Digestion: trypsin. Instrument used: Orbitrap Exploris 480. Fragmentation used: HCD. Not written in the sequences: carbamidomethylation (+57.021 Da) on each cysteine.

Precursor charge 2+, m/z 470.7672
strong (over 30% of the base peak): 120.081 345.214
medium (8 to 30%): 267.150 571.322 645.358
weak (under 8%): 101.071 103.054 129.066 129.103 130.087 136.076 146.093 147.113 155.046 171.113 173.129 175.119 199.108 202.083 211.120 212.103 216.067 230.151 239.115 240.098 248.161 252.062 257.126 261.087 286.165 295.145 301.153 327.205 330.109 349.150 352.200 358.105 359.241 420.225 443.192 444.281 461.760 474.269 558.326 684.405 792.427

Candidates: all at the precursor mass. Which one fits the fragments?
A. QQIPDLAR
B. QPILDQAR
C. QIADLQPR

A, that is, QQIPDLAR. The matched b and y ions number 7 for A, 1 for B and 1 for C.

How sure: 99%
Peak annotations:
- a1, 101.071
- y1, 175.119
- b2-H2O, 239.115
- b2-NH3, 240.098
- b2, 257.126
- y5^2, 286.165
- b3-H2O, 352.200
- y3, 359.241
- parent-H2O^2, 461.760
- y4, 474.269
- y5, 571.322
- y6, 684.405
Probable second peptide in the scan: FFSNVPTK (2+, m/z 470.25): y1 147.113, y2 248.161, b2 295.145, y3 345.214, y4 444.281, y5 558.326, y6 645.358, y7 792.427